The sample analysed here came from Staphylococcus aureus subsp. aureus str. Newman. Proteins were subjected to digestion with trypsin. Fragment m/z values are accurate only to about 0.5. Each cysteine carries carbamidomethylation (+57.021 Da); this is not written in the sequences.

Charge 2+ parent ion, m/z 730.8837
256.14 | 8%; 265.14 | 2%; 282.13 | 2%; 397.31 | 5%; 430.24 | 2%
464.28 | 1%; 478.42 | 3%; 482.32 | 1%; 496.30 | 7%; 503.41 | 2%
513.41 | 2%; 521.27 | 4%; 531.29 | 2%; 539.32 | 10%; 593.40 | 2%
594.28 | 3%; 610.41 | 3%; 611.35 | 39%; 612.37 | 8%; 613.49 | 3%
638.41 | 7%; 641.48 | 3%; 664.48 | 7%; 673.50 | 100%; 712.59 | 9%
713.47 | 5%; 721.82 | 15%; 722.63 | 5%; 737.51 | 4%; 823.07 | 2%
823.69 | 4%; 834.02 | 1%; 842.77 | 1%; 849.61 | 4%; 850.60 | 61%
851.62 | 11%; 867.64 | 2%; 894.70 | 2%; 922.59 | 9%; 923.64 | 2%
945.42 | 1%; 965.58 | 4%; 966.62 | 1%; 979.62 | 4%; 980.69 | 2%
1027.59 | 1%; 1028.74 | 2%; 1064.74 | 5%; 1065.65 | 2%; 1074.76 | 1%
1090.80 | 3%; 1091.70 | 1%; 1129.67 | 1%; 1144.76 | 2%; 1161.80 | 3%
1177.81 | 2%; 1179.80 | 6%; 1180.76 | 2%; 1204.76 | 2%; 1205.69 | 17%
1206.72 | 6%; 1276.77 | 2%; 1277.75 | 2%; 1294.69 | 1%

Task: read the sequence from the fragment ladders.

The precursor ion at m/z 730.8837 carries charge 2+, so its neutral mass is 1459.753 Da.

y ladder as read from the C-terminus, with water plus a proton (19.018) as the base:
y 256.14: +237.12 = residues not identified by this step
y 482.32: +226.18 = perhaps E + P, or L/I + L/I (order unknown)
y 539.32: +57.00 = G
y 638.41: +99.09 = V
y 737.51: +99.10 = V
y 850.60: +113.09 = L/I
y 965.58: +114.98 = D
y 1064.74: +99.16 = V
y 1179.80: +115.06 = D
What is left from the last y ion to MH+: 280.96 = residues not identified by this step

b ions, from the N-terminus, starting at a proton (1.007):
b 397.31: +396.30 = residues not identified by this step
b 496.30: +98.99 = V
b 611.35: +115.05 = D
b 922.59: +311.24 = residues not identified by this step
b 979.62: +57.03 = G
b 1205.69: +226.07 = perhaps E + P, or L/I + L/I (order unknown)
b 1276.77: +71.08 = A
Subtracting water and the last b ion from MH+: 165.98 = residues not identified by this step

These singly charged ions give only part of the sequence: (280.96 Da)DVDLVVG(226.07 Da)A(165.98 Da). Leu and Ile weigh the same, so both are written L.

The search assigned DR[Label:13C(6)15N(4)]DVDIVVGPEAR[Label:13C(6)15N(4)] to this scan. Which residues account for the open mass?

DR[Label:13C(6)15N(4)] accounts for the 280.96 gap (calc. 281.136).
PE accounts for the 226.07 gap (calc. 226.095).
R[Label:13C(6)15N(4)] accounts for the 165.98 gap (calc. 166.109).
Whole peptide: calculated 1459.753 Da, measured 1459.753.

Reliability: very high
Explained peaks:
- y2, 256.14
- b3, 397.31
- b4-H2O, 478.42
- y4, 482.32
- b4, 496.30
- y5-H2O, 521.27
- y5, 539.32
- b5-H2O, 593.40
- b5-NH3, 594.28
- b5, 611.35
- b5 M+1, 612.37
- y6, 638.41
- y12-H2O^2, 664.48
- y12^2, 673.50
- parent-H2O^2, 721.82
- y7, 737.51
- y8, 850.60
- y8 M+1, 851.62
- b8, 922.59
- b8 M+1, 923.64
- y9, 965.58
- y9 M+1, 966.62
- b9, 979.62
- b9 M+1, 980.69
- y10, 1064.74
- y10 M+1, 1065.65
- y11-H2O, 1161.80
- y11, 1179.80
- y11 M+1, 1180.76
- b11, 1205.69
- b11 M+1, 1206.72
- b12, 1276.77
- b12 M+1, 1277.75